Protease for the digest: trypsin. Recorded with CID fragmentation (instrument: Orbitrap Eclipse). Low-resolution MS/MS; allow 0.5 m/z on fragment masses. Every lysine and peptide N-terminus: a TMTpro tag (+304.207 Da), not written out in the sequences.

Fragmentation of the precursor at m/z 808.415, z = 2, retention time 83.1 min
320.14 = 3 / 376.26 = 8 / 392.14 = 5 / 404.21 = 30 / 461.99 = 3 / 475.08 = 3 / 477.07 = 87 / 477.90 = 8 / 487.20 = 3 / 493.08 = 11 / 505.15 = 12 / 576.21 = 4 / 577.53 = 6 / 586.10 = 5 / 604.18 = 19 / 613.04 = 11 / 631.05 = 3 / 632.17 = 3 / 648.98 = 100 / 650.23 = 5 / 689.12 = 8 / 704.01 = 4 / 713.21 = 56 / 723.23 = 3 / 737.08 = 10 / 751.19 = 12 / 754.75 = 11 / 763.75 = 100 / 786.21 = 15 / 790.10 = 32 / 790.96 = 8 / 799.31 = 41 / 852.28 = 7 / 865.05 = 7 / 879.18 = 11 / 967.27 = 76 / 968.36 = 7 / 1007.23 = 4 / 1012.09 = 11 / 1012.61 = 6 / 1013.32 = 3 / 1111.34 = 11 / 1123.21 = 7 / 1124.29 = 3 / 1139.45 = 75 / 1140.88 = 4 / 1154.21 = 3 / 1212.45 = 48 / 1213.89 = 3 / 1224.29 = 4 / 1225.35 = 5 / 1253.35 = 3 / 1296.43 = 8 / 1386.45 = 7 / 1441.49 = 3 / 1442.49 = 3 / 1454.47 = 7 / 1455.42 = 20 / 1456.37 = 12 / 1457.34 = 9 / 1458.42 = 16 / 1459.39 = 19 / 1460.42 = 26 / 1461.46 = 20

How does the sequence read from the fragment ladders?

The precursor ion at m/z 808.415 carries charge 2+, so its neutral mass is 1614.815 Da.

From the C-terminus, the y series, with water plus one proton (19.018) as its origin:
y(n) 648.98: +629.96 = a stretch that the mass alone does not identify
y(n) 865.05: +216.07 = maybe C + L/I, or D + T, or E + S; order not shown
y(n) 1012.09: +147.04 = F
y(n) 1111.34: +99.25 = V
y(n) 1212.45: +101.11 = T
The whole peptide (MH+) lies 403.37 above the last y ion, matching V with the terminal +304.21

b series, reading in from the N-terminus, initial value a proton (1.007):
b1 404.21: +403.20 = V with the terminal +304.21
b2 505.15: +100.94 = T
b3 604.18: +99.03 = V
b4 751.19: +147.01 = F
b5 852.28: +101.09 = T
b6 967.27: +114.99 = D
b8 1139.45: +172.18 = maybe A + T, or D + G; order not shown
b(n) 1253.35: +113.90 = a mass that would fit N, or G + G
b(n) 1441.49: +188.14 = maybe G + M, or S + T; order not shown
Spacing between the final b ion and MH+ minus water: 156.32 = R

What the steps support is VTVFTD<gap 172.18><gap 113.90><gap 188.14>R; they leave the rest open.

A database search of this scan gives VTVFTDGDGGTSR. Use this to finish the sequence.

The gap of 172.18 is GD, calculated 172.048.
The gap of 113.90 is GG, calculated 114.043.
The gap of 188.14 is TS, calculated 188.080.
Peptide mass: 1614.817 Da (calculated).

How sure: high, 99%
Peak labels:
y7	648.98
y9	865.05
y10	1012.09
y11	1111.34
y12	1212.45
b1	404.21
b2	505.15
b3	604.18
b4	751.19
b5	852.28
b6	967.27
b8	1139.45
b10	1253.35
b12	1441.49
y7-H2O	631.05
b2-H2O	487.20
b3-H2O	586.10
a1	376.26
a3	576.21
a4	723.23
y5 or a2	477.07
precursor-H2O²⁺	799.31
b6 isotope	968.36
b12 isotope	1442.49